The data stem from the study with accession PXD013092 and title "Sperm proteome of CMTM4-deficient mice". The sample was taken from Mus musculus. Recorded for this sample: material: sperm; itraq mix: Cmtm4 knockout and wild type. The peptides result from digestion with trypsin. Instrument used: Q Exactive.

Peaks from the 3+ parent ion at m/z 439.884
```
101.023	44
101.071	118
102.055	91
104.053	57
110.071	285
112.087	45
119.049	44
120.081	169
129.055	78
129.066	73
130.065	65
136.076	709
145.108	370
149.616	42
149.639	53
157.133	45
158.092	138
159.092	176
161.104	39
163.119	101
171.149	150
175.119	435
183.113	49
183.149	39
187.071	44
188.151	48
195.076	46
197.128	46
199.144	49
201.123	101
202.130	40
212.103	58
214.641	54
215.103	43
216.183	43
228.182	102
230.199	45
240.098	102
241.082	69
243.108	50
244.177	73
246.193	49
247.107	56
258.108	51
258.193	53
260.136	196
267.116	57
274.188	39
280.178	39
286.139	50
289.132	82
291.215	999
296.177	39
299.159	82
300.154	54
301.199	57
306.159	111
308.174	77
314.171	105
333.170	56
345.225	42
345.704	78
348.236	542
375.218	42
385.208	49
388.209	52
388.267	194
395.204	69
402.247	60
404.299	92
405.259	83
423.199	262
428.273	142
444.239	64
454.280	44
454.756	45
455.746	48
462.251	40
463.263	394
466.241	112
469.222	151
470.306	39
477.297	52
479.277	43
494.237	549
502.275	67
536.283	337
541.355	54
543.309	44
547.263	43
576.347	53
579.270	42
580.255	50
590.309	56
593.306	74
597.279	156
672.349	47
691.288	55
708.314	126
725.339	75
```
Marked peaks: imm. Q (101.071), imm. M (104.053), imm. R-NH3 (112.087), imm. Y (136.076), whole tag (145.108), y1-NH3 (158.092), y1 (175.119), b1 (260.136), y2-NH3 (289.132), y2 (306.159), a2 (395.204), b2 (423.199), a3 (466.241), y3 (469.222), b3 (494.237), y4-H2O (579.270), y4-NH3 (580.255), b4 (593.306), y4 (597.279), y5-NH3 (708.314), y5 (725.339)
Peptide call: (+144.10)-DYAVQQYMR
Probability: 99%
Molecular formula: C55[13C]3H88N15[15N]O17S | Calculated mass: 1316.6305 Da | Bond coverage: 8 of 8 | Protein's organism: Mus musculus